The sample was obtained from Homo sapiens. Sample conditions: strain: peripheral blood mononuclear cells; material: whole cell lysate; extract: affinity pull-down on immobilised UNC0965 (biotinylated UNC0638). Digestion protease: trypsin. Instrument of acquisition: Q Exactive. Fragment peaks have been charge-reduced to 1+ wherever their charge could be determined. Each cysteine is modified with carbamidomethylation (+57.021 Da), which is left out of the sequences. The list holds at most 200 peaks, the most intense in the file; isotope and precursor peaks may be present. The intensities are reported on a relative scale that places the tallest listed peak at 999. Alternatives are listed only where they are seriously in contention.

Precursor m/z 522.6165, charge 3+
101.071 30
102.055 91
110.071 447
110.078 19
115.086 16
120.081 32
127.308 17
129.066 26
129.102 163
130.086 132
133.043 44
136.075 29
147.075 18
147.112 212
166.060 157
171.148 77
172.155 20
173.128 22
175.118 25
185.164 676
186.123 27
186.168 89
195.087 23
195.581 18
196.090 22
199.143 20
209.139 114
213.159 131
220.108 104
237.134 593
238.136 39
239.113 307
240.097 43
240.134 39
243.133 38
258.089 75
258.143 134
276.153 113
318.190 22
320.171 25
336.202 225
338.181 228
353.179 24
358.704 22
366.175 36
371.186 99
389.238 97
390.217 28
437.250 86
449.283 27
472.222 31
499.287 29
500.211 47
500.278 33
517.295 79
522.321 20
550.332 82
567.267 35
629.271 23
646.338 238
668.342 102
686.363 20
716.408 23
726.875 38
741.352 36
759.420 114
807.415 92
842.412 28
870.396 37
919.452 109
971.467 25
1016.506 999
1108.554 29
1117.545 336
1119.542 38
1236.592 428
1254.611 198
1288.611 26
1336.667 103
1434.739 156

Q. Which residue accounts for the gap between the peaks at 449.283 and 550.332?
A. Gap: 101.049 | Match: threonine (T) | Residue mass: 101.048

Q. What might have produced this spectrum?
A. IVVHTPCIEQLEK [very high]

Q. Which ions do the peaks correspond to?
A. 101.07: imm Q | 102.06: imm E | 110.07: imm H | 129.10: y1-H2O | 130.09: y1-NH3 | 133.04: imm C(cam) | 147.11: y1 | 171.15: internal-VV-CO | 185.16: a2 | 186.17: a2 isotope | 199.14: internal-VV | 209.14: internal-VH-CO | 213.16: b2 | 237.13: internal-VH | 238.14: internal-VH isotope | 239.11: internal-HT | 243.13: internal-IE | 258.09: internal-PC | 258.14: y2-H2O | 276.15: y2 | 320.17: internal-VHT-H2O | 336.20: internal-VVH | 338.18: internal-VHT | 389.24: y3 | 437.25: internal-VVHT | 449.28: b4 | 472.22: internal-TPCI | 499.29: y4-H2O | 500.21: internal-PCIE | 517.30: y4 | 550.33: b5 | 646.34: y5 | 668.34: y11-H2O++ | 726.88: y12++ | 741.35: internal-PCIEQL | 759.42: y6 | 807.42: b7 | 919.45: y7 | 1016.51: y8 | 1117.55: y9 | 1236.59: y10-H2O | 1254.61: y10 | 1434.74: y12-H2O